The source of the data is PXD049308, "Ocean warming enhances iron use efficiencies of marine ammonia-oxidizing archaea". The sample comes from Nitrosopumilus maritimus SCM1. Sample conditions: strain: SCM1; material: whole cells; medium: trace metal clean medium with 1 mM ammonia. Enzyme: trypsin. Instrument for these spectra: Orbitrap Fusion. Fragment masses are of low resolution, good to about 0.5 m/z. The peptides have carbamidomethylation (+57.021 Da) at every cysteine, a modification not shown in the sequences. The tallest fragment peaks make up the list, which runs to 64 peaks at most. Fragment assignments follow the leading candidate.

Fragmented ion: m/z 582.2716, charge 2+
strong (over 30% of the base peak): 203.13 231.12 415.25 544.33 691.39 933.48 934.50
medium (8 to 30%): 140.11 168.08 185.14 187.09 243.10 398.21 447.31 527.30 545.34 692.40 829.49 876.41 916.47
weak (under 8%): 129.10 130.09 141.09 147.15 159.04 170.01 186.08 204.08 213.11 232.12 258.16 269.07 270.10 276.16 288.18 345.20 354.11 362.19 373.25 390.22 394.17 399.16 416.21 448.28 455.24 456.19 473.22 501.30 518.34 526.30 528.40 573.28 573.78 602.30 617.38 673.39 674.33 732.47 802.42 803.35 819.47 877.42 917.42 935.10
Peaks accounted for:
ion	m/z
y5	544.33
y9	933.48
a2	203.13
y9+i	934.50
b2	231.12
y6	691.39
y5+i	545.34
y6+i	692.40
y5-NH3	527.30
y8	876.41
y4	447.31
y9-NH3	916.47
b3	288.18
y3	390.22
b2-H2O	213.11
y8+i	877.42
y1	147.15
y1-H2O	129.10
y5-H2O	526.30
y7-NH3	802.42
y6-H2O	673.39
b5	473.22
y2	276.16
b4	345.20
y9-NH3+i	917.42
b5-NH3	456.19
y3-NH3	373.25
y7	819.47
y2-H2O	258.16
b3-H2O	270.10
y5-NH3+i	528.40
b5-H2O	455.24
b6-H2O	602.30
y4+i	448.28
y7-NH3+i	803.35
Hits:
* TEGGQFPGNEK [99%]
Mods: none | Formula: C49H74N14O19 | Calculated monoisotopic mass: 1162.5255 Da | Precursor error: +2.7 ppm | Intensity explained: 73% | Cleavages seen: 9 of 10 | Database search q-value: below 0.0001 | Protein's organism: Nitrosopumilus maritimus | Order not fixed by the main ion series: T1-E2